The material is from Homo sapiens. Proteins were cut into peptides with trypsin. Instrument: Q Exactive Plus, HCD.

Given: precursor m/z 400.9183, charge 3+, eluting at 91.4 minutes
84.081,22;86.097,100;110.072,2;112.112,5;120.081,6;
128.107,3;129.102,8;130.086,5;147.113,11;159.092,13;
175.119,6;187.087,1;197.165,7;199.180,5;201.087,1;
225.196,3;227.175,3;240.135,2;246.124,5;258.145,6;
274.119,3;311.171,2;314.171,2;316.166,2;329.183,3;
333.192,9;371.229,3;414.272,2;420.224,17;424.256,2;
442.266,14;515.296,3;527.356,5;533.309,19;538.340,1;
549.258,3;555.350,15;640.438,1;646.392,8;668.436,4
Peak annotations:
- y1 +K, 147.113
- y2 +W, 333.192
- y3 +S, 420.224
- y4 +L, 533.309
- y5 +L, 646.392
- b2 +KE, 258.145
- b3 +A, 329.183
- b4 +L, 442.266
- b5 +L, 555.350
- b6 +L, 668.436
- y1-H2O, 129.102
- y1-NH3, 130.086
- y2-NH3, 316.166
- y4-H2O, 515.296
- b2-H2O, 240.135
- b3-H2O, 311.171
- b4-H2O, 424.256
- a4, 414.272
- a5, 527.356
- a6, 640.438
- int. LL-CO, 199.180
- int. EA, 201.087
- int. LL, 227.175
- int. SW-CO, 246.124
- int. SW, 274.119
- int. EAL, 314.171
- Imm-K-NH3, 84.081
- Imm-L/I, 86.097
- Imm-W, 159.092
Possible identities: {"KEALLLLSWK": 0.99}
Formula: C58H97N13O14 | Precursor error: +4.4 ppm | Bond coverage: 8 of 9 | From protein: Dipeptidyl peptidase 9 (DPP9, Q86TI2) | Residues: 97-106